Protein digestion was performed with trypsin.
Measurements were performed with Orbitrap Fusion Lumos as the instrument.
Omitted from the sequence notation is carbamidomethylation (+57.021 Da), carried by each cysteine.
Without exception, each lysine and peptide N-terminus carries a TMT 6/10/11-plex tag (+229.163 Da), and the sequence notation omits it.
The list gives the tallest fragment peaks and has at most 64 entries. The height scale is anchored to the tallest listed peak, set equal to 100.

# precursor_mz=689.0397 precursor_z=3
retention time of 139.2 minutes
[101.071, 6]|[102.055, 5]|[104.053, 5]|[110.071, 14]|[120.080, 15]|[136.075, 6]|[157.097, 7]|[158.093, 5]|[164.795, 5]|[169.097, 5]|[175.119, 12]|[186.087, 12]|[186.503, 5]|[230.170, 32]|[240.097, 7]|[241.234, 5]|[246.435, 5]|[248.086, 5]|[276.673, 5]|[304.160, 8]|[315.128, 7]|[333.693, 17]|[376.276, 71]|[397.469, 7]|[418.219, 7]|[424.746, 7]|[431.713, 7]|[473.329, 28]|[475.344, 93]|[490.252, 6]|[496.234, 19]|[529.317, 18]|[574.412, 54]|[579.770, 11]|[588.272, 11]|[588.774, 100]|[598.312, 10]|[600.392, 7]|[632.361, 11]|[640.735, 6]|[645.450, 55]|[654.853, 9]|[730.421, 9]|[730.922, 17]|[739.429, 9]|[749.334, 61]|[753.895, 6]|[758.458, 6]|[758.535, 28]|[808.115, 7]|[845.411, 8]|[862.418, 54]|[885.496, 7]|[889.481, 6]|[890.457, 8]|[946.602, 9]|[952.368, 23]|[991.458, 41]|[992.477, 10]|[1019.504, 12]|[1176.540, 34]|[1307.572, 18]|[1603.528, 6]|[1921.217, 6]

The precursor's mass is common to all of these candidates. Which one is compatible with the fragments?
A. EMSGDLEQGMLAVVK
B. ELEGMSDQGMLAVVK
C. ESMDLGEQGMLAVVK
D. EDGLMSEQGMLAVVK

A - EMSGDLEQGMLAVVK. The number of matched b and y ions is 12 for A, 9 for B, 10 for C and 10 for D.

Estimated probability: 0.99
Labelled peaks:
| m/z | ion |
|---|---|
| 101.071 | Q immonium |
| 102.055 | E immonium |
| 104.053 | M immonium |
| 158.093 | int(QG-CO) |
| 186.087 | int(QG) |
| 230.170 | tag ion |
| 315.128 | int(EQG) |
| 376.276 | y1 |
| 475.344 | y2 |
| 490.252 | b2 |
| 529.317 | y8-NH3(2+) |
| 574.412 | y3 |
| 645.450 | y4 |
| 749.334 | b5 |
| 758.535 | y5 |
| 862.418 | b6 |
| 946.602 | y7 |
| 991.458 | b7 |
| 1176.540 | b9 |
| 1307.572 | b10 |